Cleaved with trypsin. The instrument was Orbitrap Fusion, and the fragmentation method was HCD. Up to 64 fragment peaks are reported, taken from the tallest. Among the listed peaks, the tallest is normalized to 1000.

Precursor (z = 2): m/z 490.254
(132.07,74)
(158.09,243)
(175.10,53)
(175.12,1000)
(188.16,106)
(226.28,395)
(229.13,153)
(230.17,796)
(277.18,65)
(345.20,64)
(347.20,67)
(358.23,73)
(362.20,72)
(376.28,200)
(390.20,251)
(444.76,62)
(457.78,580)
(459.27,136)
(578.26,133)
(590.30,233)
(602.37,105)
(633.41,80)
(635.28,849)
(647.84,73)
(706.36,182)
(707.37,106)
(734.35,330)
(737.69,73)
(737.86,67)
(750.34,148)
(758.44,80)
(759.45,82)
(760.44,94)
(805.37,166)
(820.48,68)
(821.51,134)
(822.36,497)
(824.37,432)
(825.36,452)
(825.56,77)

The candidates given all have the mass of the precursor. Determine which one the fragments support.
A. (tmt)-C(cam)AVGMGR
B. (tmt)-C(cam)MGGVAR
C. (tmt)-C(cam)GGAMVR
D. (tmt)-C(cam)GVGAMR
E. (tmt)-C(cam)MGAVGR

B. Matched b and y ions: 3 for A, 7 for B, 3 for C, 3 for D and 5 for E.

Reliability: near certain
Assignments:
y1-NH3: 158.09
y1: 175.12
y2-NH3: 229.13
whole tag: 230.17
a1: 362.20
b1: 390.20
y5: 459.27
b3: 578.26
y6: 590.30
b4: 635.28
a5: 706.36
b5: 734.35